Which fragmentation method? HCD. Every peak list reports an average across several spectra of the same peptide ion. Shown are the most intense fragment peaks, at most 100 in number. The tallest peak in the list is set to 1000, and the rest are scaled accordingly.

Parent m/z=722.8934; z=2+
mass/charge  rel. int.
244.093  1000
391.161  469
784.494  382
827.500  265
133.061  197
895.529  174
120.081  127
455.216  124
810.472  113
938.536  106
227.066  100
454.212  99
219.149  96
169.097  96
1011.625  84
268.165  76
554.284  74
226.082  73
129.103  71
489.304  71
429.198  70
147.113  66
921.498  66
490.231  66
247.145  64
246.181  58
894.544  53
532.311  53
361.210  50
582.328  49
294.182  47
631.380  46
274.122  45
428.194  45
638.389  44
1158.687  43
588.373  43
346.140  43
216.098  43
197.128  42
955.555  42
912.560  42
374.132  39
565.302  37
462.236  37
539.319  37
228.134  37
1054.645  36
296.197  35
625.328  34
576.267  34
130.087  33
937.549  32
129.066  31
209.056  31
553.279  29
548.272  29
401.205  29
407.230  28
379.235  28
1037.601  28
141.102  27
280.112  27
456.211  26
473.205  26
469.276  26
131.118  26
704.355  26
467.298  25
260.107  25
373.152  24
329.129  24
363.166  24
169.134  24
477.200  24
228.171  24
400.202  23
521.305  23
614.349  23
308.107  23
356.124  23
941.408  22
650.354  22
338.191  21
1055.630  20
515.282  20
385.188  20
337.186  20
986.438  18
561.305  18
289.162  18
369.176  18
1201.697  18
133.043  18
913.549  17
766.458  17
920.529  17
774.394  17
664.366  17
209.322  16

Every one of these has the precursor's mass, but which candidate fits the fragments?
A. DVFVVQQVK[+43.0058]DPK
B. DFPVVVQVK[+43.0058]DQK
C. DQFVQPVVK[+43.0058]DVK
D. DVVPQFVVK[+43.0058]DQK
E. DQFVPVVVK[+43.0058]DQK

Option C: DQFVQPVVK[+43.0058]DVK. Tally of matched b and y ions: 1 for A, 3 for B, 11 for C, 3 for D and 9 for E.

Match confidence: 99%
Assignments:
- y(1), 147.113
- y(2), 246.181
- y(3), 361.210
- y(4), 532.311
- y(5), 631.380
- y(7), 827.500
- y(8), 955.555
- y(10), 1201.697
- b(2), 244.093
- b(3), 391.161
- b(4), 490.231
- y(1)-18, 129.103
- y(1)-17, 130.087
- y(2)-18, 228.171
- y(4)-17, 515.282
- y(5)-17, 614.349
- y(7)-17, 810.472
- y(8)-18, 937.549
- y(8)-17, 938.536
- y(8)-18(2+), 469.276
- y(9)-17, 1037.601
- b(2)-18, 226.082
- b(2)-17, 227.066
- b(3)-18, 373.152
- b(3)-17, 374.132
- b(4)-17, 473.205
- a(2), 216.098
- a(3), 363.166
- a(4), 462.236
- int. PV-28, 169.134
- int. PV, 197.128
- int. FV-28, 219.149
- int. VQ, 228.134
- int. FV, 247.145
- int. PVV, 296.197
- int. PVVK[+43.0058], 467.298
- int. PVVK[+43.0058]D, 582.328
- Imm-F, 120.081